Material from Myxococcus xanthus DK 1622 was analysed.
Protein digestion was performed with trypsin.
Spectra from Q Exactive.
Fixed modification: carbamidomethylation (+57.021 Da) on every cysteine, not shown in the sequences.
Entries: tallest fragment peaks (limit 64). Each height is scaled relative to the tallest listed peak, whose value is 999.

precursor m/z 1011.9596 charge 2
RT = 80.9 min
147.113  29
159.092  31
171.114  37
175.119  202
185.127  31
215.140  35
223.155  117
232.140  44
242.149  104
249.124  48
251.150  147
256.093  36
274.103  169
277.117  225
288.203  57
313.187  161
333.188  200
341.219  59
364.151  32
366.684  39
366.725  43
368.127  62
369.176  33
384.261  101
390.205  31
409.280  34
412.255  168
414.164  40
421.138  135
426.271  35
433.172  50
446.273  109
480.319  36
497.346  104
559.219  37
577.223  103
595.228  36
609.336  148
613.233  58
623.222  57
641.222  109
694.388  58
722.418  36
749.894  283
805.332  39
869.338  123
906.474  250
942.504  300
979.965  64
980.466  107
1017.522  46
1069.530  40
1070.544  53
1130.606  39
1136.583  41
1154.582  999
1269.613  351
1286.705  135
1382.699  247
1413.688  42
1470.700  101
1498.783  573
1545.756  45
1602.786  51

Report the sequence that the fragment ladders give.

The precursor m/z of 1011.9596 at charge 2+ translates to a neutral mass of 2021.905 Da.

y ladder from the C-terminus, baseline water + proton = 19.018:
y1 175.119: +156.101 = R
y2 232.140: +57.021 = G
y3 333.188: +101.048 = T
y4 446.273: +113.085 = L/I
y5 609.336: +163.063 = Y
y6 722.418: +113.082 = L/I
y8 942.504: +220.086 = maybe G + Y; order not shown
y10 1154.582: +212.078 = maybe D + P; order not shown
y11 1269.613: +115.031 = D
y12 1382.699: +113.086 = L/I
y13 1545.756: +163.057 = Y
y14 1602.786: +57.030 = G
The gap from the last y ion to the whole peptide (MH+) is 420.13, which corresponds to a gap, not read here

Start at 1.007 (a proton) and follow the b series from the N-terminus:
b? 274.103: +273.096 = maybe C(+57.02) + L/I, or S + W; order not shown
b? 421.138: +147.035 = M(+15.99)
b? 641.222: +220.084 = maybe G + Y; order not shown
b? 869.338: +228.116 = maybe D + L/I, or E + V; order not shown

Partial sequence: (273.096 Da)M(ox)GYLD(212.078 Da)(220.086 Da)LYLTGR. Leu and Ile weigh the same, so both are written L.

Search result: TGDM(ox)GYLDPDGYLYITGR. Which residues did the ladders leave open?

273.096 Da is TGD, whose residues add up to 273.096.
212.078 Da is PD, whose residues add up to 212.080.
220.086 Da is GY, whose residues add up to 220.085.
The whole peptide comes to 2021.904 Da, against 2021.905 measured.

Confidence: very high
Fragment ions:
  175.12 y1
  215.14 internal IT
  232.14 y2
  256.09 b3-18
  274.10 b3
  333.19 y3
  368.13 internal M(ox)GY
  414.16 b5-64
  421.14 b4
  433.17 internal PDGY
  446.27 y4
  577.22 b6-64
  609.34 y5
  613.23 a6
  641.22 b6
  722.42 y6
  805.33 b8-64
  869.34 b8
  942.50 y8
  979.97 precursor-64^2+
  980.47 precursor-64^2+ 13C
  1136.58 y10-18
  1154.58 y10
  1269.61 y11
  1382.70 y12
  1545.76 y13
  1602.79 y14